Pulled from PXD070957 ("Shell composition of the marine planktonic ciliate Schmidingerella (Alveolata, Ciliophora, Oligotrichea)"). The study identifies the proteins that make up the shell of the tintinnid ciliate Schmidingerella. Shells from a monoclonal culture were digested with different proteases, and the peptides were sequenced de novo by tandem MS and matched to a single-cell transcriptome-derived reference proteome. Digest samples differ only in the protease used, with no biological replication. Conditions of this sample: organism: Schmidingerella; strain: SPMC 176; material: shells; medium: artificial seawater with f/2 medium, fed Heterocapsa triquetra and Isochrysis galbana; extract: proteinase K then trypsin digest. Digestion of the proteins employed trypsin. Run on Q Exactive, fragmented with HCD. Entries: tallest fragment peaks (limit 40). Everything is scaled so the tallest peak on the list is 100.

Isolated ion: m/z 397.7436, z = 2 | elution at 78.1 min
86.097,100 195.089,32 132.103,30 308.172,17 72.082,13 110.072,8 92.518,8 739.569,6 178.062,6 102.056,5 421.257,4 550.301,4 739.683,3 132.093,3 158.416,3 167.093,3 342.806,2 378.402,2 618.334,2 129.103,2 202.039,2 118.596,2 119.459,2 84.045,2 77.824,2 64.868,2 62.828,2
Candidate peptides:
* GHILELL (confidence 0.95)
Mods: none | Calculated monoisotopic mass: 793.4698 Da | Precursor error: +3.6 ppm
Explained peaks: 86.097 imm(L/I); 195.089 b2+; 132.103 y1+; 308.172 b3+; 110.072 imm(H); 102.056 imm(E); 421.257 b4+; 550.301 b5+; 167.093 a2+; 84.045 imm(E-H2O)